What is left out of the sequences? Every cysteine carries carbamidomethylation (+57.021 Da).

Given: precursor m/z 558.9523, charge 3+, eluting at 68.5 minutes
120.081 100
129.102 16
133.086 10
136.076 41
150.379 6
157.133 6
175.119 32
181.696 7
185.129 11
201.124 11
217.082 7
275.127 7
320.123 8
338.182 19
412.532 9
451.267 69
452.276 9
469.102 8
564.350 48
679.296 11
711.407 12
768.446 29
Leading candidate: IADTYDIDGFILYR (confidence 0.99)
Modified residues: none
Monoisotopic mass: 1673.8301 Da
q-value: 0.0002
Fragment matches: F immonium (120.081); Y immonium (136.076); a(2) (157.133); y(1) (175.119); b(2) (185.129); int DT (217.082); int DGF (320.123); y(2) (338.182); y(3) (451.267); y(3) M+1 (452.276); y(4) (564.350); b(6) (679.296); y(6) (768.446)

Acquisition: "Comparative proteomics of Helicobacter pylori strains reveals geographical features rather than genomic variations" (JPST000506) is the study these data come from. Sample conditions: organism: Helicobacter pylori. Digestion of the proteins employed trypsin.